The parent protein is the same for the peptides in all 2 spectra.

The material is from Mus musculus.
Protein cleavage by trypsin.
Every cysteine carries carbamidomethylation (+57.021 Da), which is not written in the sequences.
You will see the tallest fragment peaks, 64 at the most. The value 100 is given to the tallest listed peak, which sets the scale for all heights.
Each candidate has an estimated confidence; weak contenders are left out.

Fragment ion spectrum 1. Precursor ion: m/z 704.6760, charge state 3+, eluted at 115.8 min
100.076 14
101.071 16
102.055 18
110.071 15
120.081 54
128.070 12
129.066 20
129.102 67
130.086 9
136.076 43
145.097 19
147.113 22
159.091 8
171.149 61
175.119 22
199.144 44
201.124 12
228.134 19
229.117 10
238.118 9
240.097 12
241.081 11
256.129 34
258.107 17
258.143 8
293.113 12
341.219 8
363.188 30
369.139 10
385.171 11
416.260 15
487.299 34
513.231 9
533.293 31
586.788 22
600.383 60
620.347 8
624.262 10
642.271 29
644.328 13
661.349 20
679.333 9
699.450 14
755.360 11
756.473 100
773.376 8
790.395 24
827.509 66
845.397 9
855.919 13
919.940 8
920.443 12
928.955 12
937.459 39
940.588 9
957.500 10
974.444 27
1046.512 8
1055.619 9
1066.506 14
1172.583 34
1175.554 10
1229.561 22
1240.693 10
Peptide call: (fo)-VQEQELKYEFEQGLSEK (strong)
Peak annotations: a1 100.076, immonium Q 101.071, immonium E 102.055, immonium F 120.081, b1 128.070, y1-H2O 129.102, y1-NH3 130.086, immonium Y 136.076, y1 147.113, LS internal 201.124, a2 228.134, b2-H2O 238.118, QE-H2O internal 240.097, b2 256.129, QE internal 258.107, y2-H2O 258.143, YE internal 293.113, y3 363.188, b3 385.171, b4 513.231, y5 533.293, b5-H2O 624.262, b5 642.271, y6-NH3 644.328, y6 661.349, y11++ 679.333, b6 755.360, y7-NH3 773.376, y7 790.395, y14-NH3++ 855.919, y15-H2O++ 919.940, y8-NH3 920.443, y15++ 928.955, y8 937.459, b16-H2O++ 974.444, b8 1046.512, y9 1066.506, b9 1175.554, y10 1229.561

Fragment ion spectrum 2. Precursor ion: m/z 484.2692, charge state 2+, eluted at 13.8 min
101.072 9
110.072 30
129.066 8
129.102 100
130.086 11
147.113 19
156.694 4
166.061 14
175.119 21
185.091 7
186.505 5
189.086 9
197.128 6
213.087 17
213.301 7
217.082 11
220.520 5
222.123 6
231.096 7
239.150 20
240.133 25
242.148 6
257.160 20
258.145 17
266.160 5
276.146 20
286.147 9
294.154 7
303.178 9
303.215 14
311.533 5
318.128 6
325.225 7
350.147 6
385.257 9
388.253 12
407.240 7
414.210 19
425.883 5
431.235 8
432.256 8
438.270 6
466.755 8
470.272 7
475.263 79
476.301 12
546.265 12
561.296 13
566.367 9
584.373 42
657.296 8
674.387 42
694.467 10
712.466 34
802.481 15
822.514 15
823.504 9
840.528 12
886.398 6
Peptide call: (fo)-HKLEEKR (strong)
Peak annotations: immonium H 110.072, b1 166.061, y1 175.119, a2 266.160, b2-H2O 276.146, b2 294.154, y2 303.215, b3 407.240, y3 432.256, precursor-H2O++ 475.263, y4 561.296, y5 674.387, y6 802.481

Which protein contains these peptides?
MICOS complex subunit Mic60 (Immt, Q8CAQ8).

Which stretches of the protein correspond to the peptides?
HKLEEKR (436-442), VQEQELKYEFEQGLSEK (499-515).

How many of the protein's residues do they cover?
3% of the protein: 24 of 757 residues.